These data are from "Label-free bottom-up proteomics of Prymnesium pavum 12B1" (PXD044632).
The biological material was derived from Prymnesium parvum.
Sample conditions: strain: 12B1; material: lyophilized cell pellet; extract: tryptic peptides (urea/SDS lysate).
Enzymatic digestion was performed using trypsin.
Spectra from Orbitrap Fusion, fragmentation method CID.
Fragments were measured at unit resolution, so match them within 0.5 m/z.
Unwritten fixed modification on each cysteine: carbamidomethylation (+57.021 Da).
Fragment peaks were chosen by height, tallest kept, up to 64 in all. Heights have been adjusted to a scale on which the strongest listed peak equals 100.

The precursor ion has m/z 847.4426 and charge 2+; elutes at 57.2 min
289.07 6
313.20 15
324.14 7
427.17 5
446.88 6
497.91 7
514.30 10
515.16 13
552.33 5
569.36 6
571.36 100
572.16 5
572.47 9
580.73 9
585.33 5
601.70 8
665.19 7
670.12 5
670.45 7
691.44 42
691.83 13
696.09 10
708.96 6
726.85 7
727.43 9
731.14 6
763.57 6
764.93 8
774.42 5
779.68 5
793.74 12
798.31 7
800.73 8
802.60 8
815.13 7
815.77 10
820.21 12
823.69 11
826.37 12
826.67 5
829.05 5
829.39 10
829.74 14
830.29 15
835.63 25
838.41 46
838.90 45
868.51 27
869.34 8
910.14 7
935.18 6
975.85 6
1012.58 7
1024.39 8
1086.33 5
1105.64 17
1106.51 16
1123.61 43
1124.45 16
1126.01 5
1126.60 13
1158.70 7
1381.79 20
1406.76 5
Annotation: b4 = 313.20, y5 = 571.36, y6 = 670.45, y14^2 = 691.44, y15^2 = 726.85, b10 = 826.37, parent-H2O^2 = 838.41, y8 = 868.51, y8+i = 869.34, y10 = 1012.58, b12 = 1024.39, b13-H2O = 1105.64, b13 = 1123.61, b13+i = 1124.45, y11 = 1126.60, y14 = 1381.79
Proposed peptides:
* AVAAPSANGSPTVPAEVR (0.90)
Formula: C72H120N22O25
Mass error: -5.2 ppm
Bond coverage: 7 of 17
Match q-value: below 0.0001
Protein match: MobA-like NTP transferase domain-containing protein (AB1Y20_001037, A0AB34KA89)
Residues: 10-27
Protein's organism: Prymnesium parvum
Precursor neutral mass: 1692.871 Da
Residues the ladder does not order: A1-A3, P5-A7, G9-S10, P11-T12, P14-R18